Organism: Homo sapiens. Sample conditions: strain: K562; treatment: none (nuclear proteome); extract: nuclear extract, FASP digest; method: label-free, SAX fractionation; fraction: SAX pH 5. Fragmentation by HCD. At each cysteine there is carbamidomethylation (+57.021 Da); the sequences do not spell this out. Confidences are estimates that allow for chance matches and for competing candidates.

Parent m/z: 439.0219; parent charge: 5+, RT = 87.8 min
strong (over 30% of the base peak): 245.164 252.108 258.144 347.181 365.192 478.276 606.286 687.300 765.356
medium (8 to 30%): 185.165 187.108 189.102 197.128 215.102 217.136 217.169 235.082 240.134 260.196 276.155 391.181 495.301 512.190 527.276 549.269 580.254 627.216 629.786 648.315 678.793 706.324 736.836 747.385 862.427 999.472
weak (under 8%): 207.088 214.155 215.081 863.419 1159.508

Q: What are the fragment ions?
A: y2 +EK = 276.155, y3 +D = 391.181, y5 +EK = 648.315, y6 +V = 747.385, y8 +HD = 999.472, y9 +C = 1159.508, y9 2+ = 580.254, y10 2+ +V = 629.786, y11 2+ +D = 687.300, y12 2+ +V = 736.836, b2 +HN = 252.108, b3 +I = 365.192, b4 +L = 478.276, y2-H2O = 258.144, y11-NH3 2+ = 678.793, b2-NH3 = 235.082, b3-H2O = 347.181, internal-VD-CO = 187.108, internal-VD = 215.102, internal-DVCH = 512.190

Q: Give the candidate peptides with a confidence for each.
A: HNILQIVDVCHDVEKDEK (very strong, 99%)